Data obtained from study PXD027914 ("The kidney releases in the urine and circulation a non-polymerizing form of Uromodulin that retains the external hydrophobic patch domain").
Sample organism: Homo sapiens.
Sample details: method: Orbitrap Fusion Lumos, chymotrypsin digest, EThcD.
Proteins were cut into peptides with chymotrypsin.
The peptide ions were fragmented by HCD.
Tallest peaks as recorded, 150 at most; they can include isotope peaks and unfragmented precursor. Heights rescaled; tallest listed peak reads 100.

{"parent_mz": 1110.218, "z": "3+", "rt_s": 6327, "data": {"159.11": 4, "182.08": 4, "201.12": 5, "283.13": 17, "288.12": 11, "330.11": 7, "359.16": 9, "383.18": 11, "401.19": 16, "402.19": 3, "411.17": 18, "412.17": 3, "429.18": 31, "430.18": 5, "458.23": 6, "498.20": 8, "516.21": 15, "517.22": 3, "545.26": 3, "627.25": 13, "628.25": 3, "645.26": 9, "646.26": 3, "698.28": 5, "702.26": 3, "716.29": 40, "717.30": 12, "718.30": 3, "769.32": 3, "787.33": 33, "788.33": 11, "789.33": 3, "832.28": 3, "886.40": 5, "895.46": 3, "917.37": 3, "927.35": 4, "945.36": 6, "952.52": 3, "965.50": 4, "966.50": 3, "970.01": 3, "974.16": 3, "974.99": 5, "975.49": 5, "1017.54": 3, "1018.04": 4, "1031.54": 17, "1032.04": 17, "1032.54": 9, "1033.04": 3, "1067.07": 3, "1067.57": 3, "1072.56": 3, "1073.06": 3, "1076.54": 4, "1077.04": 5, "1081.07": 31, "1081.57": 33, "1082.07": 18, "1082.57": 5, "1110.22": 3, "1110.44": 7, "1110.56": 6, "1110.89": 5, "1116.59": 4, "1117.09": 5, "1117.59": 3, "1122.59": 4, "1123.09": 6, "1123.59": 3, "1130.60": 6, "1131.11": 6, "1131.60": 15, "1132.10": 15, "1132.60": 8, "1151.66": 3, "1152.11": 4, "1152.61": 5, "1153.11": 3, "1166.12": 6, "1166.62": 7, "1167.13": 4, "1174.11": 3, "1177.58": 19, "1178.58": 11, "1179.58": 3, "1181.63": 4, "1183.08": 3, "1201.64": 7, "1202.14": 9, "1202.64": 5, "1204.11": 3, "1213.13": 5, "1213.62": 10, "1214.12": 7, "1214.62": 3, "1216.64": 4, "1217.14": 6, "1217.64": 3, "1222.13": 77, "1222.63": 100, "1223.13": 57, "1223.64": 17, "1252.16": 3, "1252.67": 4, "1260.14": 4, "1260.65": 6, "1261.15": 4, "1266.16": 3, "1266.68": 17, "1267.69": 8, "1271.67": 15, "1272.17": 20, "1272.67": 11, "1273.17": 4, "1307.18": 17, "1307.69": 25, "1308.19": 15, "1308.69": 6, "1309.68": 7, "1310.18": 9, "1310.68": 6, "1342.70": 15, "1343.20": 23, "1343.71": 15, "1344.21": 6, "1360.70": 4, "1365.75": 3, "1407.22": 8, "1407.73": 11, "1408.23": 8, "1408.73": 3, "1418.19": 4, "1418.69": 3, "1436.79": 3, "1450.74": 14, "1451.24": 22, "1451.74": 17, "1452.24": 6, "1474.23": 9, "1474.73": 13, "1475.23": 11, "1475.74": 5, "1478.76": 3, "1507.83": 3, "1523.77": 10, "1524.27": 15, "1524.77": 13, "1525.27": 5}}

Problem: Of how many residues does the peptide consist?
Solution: Length: 32 residues.

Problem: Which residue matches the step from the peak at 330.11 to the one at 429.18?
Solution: The spacing of 99.07 matches valine (V), whose residue mass is 99.07.

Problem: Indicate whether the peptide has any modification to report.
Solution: Yes. Present: cyclisation to pyroglutamate on the N-terminus.

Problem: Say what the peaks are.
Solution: {"182.08": "y1", "201.12": "VT internal", "283.13": "y2", "288.12": "SEA internal", "330.11": "b3", "359.16": "SEAA internal", "401.19": "a4", "402.19": "a4 isotope", "411.17": "b4-H2O", "412.17": "b4-H2O isotope", "429.18": "b4", "430.18": "b4 isotope", "498.20": "b5-H2O", "516.21": "b5", "517.22": "b5 isotope", "627.25": "b6-H2O", "628.25": "b6-H2O isotope", "645.26": "b6", "646.26": "b6 isotope", "698.28": "b7-H2O", "716.29": "b7", "717.30": "b7 isotope", "718.30": "b7 2nd isotope", "769.32": "b8-H2O", "787.33": "b8", "788.33": "b8 isotope", "789.33": "b8 2nd isotope", "886.40": "b9", "965.50": "y9", "966.50": "y9 isotope", "1076.54": "b21++", "1077.04": "b21++ isotope", "1110.22": "precursor+++", "1110.56": "precursor+++ isotope", "1110.89": "precursor+++ 2nd isotope", "1177.58": "y11", "1178.58": "y11 isotope", "1179.58": "y11 2nd isotope", "1213.13": "y23-H2O++", "1213.62": "y23-NH3++", "1214.12": "y23-NH3++ isotope", "1214.62": "y23-NH3++ 2nd isotope", "1222.13": "y23++", "1222.63": "y23++ isotope", "1223.13": "y23++ 2nd isotope", "1223.64": "y23++ 3rd isotope", "1271.67": "y24++", "1272.17": "y24++ isotope", "1272.67": "y24++ 2nd isotope", "1273.17": "y24++ 3rd isotope", "1307.18": "y25++", "1307.69": "y25++ isotope", "1308.19": "y25++ 2nd isotope", "1308.69": "y25++ 3rd isotope", "1342.70": "y26++", "1343.20": "y26++ isotope", "1343.71": "y26++ 2nd isotope", "1344.21": "y26++ 3rd isotope", "1407.22": "y27++", "1407.73": "y27++ isotope", "1408.23": "y27++ 2nd isotope", "1408.73": "y27++ 3rd isotope", "1450.74": "y28++", "1451.24": "y28++ isotope", "1451.74": "y28++ 2nd isotope", "1452.24": "y28++ 3rd isotope", "1474.23": "b29++", "1474.73": "b29++ isotope", "1475.23": "b29++ 2nd isotope", "1475.74": "b29++ 3rd isotope", "1523.77": "b30++", "1524.27": "b30++ isotope", "1524.77": "b30++ 2nd isotope", "1525.27": "b30++ 3rd isotope"}

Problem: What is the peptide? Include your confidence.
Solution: [-17.0265]-QMSVSEAAVPGEEVGRVKAKDPDIGENGLVTY
Confidence: 99%

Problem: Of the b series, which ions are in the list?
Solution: b3, b4, b5, b6, b7, b8, b9, b21, b29 and b30.

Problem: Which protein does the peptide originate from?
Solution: Cadherin-11 (CDH11, P55287), residues 274 to 305.

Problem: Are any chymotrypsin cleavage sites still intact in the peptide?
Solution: Yes, 1; the enzyme did not cut after L29.